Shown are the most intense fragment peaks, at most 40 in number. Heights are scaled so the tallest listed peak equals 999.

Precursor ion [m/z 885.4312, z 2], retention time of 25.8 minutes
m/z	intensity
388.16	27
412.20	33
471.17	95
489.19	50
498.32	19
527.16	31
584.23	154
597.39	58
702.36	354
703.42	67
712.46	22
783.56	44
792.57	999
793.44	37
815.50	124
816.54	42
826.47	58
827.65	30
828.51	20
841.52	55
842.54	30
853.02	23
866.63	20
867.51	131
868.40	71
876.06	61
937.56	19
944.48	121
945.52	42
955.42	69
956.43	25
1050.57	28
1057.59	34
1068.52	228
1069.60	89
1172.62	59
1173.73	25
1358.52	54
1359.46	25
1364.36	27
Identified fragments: 702.36 = y7, 815.50 = y8 +L, 944.48 = y9 +E, 1057.59 = y10 +I, 1172.62 = y11 +D, 792.57 = y16++, 412.20 = b5, 826.47 = b9, 955.42 = b10 +E, 1068.52 = b11 +L, 388.16 = y4-H2O, 1050.57 = b11-H2O, 703.42 = y7 isotope, 816.54 = y8 isotope, 827.65 = b9 isotope, 945.52 = y9 isotope, 956.43 = b10 isotope, 1069.60 = b11 isotope, 1173.73 = y11 isotope
Possible sequences:
  DAPGAGEDIELPQAGTTK: 99%
Mods: none
Intensity explained: 70%
Cleavages seen: 7 of 17
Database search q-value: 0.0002
Protein match: Glutamate-rich 5 (Erich5, F1M6T7)
Protein positions: 173-190
Taxon: Rattus norvegicus
Neutral mass: 1768.848 Da

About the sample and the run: Sample from Rattus norvegicus. The sample: strain: Brown Norway; material: retina. The proteins were cleaved with trypsin. Mass spectrometer used: LTQ Orbitrap Velos. Fragment m/z values are accurate only to about 0.5.